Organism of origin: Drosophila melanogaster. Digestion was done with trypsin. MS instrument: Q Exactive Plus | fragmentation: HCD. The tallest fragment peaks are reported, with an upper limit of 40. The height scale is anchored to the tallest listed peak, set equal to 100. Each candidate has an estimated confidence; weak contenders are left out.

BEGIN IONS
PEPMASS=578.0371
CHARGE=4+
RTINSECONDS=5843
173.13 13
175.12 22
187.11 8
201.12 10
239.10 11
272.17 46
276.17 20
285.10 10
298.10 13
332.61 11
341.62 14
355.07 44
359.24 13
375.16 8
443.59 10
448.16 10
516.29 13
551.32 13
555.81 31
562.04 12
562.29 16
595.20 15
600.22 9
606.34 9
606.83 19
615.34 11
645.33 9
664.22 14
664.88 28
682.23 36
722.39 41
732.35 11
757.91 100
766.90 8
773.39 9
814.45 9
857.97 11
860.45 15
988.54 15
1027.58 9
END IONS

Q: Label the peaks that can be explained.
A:
* 175.12 = y1
* 359.24 = y3
* 732.35 = y6
* 860.45 = y7
* 988.54 = y8
* 551.32 = y9 2+
* 615.34 = y10 2+
* 664.88 = y11 2+
* 443.59 = y11 3+
* 722.39 = y12 2+
* 757.91 = y13 2+
* 814.45 = y14 2+
* 857.97 = y15 2+
* 285.10 = b2
* 448.16 = b3
* 595.20 = b4
* 298.10 = b4 2+
* 682.23 = b5
* 341.62 = b5 2+
* 606.34 = y10-H2O 2+
* 606.83 = y10-NH3 2+
* 664.22 = b5-H2O
* 332.61 = b5-H2O 2+
* 562.04 = p-CH4SO 4+
* 173.13 = SL-CO internal
* 201.12 = SL internal
* 562.29 = p-CH4SO 4+ isotope

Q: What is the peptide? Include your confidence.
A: HM[Oxidation]YM[Oxidation]SLADVQIKKEEDIAR (prob. 0.99)

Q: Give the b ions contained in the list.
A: b2, b3, b4 and b5.

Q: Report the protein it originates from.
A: AT25231p (Strip, Q8IRD5), residues 495 to 513.

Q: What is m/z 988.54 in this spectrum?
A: m/z 988.54 is assigned as y8, that is, the last 8 residues (KKEEDIAR), charge 1+.

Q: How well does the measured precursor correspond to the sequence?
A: The error is +0.1 ppm, given a calculated m/z of 578.0371.